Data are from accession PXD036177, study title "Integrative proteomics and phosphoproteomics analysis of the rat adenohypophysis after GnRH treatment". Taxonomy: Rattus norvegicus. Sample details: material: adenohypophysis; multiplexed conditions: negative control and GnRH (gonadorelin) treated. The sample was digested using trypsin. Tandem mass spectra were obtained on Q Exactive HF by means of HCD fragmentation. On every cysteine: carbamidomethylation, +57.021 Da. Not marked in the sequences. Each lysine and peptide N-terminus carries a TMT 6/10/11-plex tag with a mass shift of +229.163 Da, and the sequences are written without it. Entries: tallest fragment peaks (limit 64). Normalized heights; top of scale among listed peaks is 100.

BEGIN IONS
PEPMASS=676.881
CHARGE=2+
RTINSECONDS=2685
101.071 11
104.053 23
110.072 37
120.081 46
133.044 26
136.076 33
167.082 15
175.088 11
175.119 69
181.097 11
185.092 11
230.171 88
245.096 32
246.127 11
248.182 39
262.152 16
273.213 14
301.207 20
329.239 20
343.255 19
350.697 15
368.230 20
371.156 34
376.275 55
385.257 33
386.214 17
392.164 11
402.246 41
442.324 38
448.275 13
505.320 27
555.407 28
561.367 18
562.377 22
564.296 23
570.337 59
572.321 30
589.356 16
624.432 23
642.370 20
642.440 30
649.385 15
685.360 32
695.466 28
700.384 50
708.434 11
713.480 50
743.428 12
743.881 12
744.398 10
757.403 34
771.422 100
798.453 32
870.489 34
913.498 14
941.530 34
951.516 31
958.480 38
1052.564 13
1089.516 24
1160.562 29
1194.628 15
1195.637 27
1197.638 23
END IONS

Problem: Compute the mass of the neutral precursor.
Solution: 1351.747 Da; that is (m/z − 1.00728) times 2.

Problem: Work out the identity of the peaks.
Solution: y1 +R = 175.119, y3 +VQ = 402.246, y8 = 1052.564, b1 +A = 301.207, b2 +F = 448.275, b3 +L = 561.367, b4 +F = 708.434, b6 +QD = 951.516, a1 = 273.213, imm. Q = 101.071, imm. F = 120.081, tag ion = 230.171

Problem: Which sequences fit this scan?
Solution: AFLFQDVQR
Match confidence: firm
Apparently also in the isolation window: LNDQAVAMCLDGQPLR [z=3] - y3 = 385.257, y5 = 570.337, b3 = 572.321, y6 = 685.360, b4 = 700.384, b5 = 771.422, y7 = 798.453, b6 = 870.489, b7 = 941.530, y8 = 958.480, y9 = 1089.516, y10 = 1160.562